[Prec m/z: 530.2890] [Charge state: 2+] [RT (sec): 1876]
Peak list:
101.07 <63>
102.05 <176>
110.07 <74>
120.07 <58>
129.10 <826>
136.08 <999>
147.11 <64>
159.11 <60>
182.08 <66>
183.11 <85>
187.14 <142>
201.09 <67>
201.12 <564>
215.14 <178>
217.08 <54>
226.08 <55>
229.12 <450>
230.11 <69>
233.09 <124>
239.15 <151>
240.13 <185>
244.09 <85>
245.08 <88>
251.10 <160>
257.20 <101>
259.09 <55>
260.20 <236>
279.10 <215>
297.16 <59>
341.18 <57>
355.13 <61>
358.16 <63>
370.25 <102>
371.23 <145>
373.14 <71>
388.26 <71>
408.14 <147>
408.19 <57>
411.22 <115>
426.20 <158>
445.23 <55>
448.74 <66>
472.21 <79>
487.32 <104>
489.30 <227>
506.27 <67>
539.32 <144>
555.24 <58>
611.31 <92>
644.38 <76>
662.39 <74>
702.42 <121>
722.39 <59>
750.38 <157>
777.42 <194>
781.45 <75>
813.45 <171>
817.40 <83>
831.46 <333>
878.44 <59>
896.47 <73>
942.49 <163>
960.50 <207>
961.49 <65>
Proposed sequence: VEENVTQKI (prob. 99%)
PTMs: none
Matched intensity: 35%
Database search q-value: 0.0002
Order taken from the database: K8-I9
Annotation: 101.07 imm. Q, 102.05 imm. E, 201.12 a2, 229.12 b2, 260.20 y2, 355.13 internal EEN-H2O, 358.16 b3, 370.25 y3-H2O, 371.23 y3-NH3, 373.14 internal EEN, 388.26 y3, 472.21 b4, 489.30 y4, 702.42 y6, 813.45 y7-H2O, 831.46 y7, 942.49 y8-H2O, 960.50 y8

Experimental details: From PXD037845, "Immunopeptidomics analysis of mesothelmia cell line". Species of origin: Homo sapiens. Keep in mind that nobody digested this sample with a protease before measuring it. Mass spectrometer used: Orbitrap Fusion.